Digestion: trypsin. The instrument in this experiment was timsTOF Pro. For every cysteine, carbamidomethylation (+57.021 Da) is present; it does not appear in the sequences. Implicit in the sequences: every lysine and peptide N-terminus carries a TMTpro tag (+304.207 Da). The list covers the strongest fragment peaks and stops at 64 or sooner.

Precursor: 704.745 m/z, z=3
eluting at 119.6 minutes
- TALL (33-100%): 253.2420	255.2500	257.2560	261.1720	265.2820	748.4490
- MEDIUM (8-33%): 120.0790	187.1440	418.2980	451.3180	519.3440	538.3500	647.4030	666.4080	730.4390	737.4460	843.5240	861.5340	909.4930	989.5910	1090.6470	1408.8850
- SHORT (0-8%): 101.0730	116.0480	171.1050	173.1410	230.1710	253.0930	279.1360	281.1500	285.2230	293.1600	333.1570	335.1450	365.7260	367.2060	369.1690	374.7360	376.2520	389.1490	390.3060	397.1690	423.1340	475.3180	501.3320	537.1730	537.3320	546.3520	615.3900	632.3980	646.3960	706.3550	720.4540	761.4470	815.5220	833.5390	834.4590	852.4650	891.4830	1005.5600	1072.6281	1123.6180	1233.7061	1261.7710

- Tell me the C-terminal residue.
  The residue is lysine (K).

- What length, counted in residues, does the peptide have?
  Number of residues: 14.

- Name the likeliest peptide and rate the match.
  LTQTLQTLGDAQSK
Probability correct: 99%
Lower-ranked matches: none

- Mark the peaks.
  451.3180 is y1 | 538.3500 is y2 | 666.4080 is y3 | 737.4460 is y4 | 852.4650 is y5 | 909.4930 is y6 | 1123.6180 is y8 | 418.2980 is b1 | 519.3440 is b2 | 647.4030 is b3 | 748.4490 is b4 | 861.5340 is b5 | 989.5910 is b6 | 1090.6470 is b7 | 834.4590 is y5-H2O | 891.4830 is y6-H2O | 501.3320 is b2-H2O | 730.4390 is b4-H2O | 843.5240 is b5-H2O | 1072.6281 is b7-H2O | 390.3060 is a1 | 720.4540 is a4 | 833.5390 is a5

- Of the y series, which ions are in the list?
  y1, y2, y3, y4, y5, y6 and y8.